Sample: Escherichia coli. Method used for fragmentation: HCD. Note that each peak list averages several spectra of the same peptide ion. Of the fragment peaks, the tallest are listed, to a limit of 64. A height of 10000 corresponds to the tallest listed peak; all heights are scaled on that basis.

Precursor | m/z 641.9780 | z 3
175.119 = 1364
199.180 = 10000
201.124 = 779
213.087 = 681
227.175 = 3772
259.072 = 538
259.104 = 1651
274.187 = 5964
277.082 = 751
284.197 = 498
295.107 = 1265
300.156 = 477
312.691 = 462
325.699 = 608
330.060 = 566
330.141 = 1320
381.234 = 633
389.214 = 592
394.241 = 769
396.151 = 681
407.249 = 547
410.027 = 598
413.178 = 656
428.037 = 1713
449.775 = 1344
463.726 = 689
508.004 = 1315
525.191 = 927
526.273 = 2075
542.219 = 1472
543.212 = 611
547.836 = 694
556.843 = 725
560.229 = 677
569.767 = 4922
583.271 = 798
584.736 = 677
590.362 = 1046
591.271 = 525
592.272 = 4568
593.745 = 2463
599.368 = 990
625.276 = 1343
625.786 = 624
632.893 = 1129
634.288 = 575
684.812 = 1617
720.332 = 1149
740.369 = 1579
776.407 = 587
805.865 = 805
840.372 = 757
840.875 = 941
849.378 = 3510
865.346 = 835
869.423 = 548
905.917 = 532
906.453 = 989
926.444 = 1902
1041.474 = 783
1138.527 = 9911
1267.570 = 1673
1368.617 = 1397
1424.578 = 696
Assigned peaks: y1 +R at 175.119, y2 +V at 274.187, y3 +D at 389.214, y4 +H at 526.273, y6 +VD at 740.369, y7 +W at 926.444, y7^2 at 463.726, y8 +D at 1041.474, y9 +P at 1138.527, y9^2 at 569.767, y10 +E at 1267.570, y10^2 at 634.288, y11 +T at 1368.617, y11^2 at 684.812, y12^2 +A at 720.332, y14^2 +GN at 805.865, y15^2 +S at 849.378, y16^2 +L at 905.917, b2 +LL at 227.175, y15-H2O^2 at 840.372, a2 at 199.180, internal LS at 201.124, internal PD at 213.087, internal SGN at 259.104, internal SGNA at 330.141, y15-H2O^2+i at 840.875
ID: LLSGNATEPDWVDHDVR
Estimated confidence: 0.99
Molecular formula: C83H126N24O29 | Theoretical neutral mass: 1922.9123 Da | Matched intensity: 63% | Source protein: DNA-binding transcriptional repressor RacR (racR, P76062) | Protein positions: 111-127 | Protein's organism: Escherichia coli | Order taken from the database: G4-N5, V12-D13